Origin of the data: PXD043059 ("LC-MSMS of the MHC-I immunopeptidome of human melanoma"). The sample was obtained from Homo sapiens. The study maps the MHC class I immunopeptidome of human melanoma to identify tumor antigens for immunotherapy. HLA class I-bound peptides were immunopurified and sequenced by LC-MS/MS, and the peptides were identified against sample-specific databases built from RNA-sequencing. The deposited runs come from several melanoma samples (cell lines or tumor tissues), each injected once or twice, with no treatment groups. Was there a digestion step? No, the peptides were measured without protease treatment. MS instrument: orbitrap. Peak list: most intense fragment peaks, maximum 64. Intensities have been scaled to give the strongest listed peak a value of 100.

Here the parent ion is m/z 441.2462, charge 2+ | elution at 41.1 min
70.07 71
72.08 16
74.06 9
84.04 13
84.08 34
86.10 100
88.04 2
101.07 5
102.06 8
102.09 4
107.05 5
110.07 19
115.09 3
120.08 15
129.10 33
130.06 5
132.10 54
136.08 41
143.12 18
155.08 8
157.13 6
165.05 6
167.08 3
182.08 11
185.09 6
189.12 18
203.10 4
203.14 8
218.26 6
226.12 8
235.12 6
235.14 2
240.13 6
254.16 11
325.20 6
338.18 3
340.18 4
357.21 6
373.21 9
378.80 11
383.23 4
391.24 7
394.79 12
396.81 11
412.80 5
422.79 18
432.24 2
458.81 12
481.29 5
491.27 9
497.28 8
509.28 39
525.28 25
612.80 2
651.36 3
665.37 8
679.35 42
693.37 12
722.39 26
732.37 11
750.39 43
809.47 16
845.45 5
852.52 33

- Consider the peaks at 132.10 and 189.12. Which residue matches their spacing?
  The gap is 57.02, which matches glycine (G), residue mass 57.02.

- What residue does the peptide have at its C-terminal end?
  Leucine or isoleucine [L/I].

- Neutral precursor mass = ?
  880.478 Da, which is the difference m/z − 1.00728 multiplied by 2.

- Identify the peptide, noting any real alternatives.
  RPAPSPSGI (near certain, 99%)

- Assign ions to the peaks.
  {"Imm-P": 70.07, "Imm-L/I": 86.10, "y1": 132.10, "internal PS-18": 167.08, "internal PS": 185.09, "y2": 189.12, "b2": 254.16, "b3": 325.20, "b7-18(2+)": 338.18, "y4": 373.21, "precursor-18(2+)": 432.24, "a5": 481.29, "b5-18": 491.27, "b5": 509.28, "a7": 665.37, "b7": 693.37, "a8": 722.39, "b8-18": 732.37, "b8": 750.39}

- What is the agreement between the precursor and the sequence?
  Theoretical m/z = 441.2456, thus error = +1.3 ppm.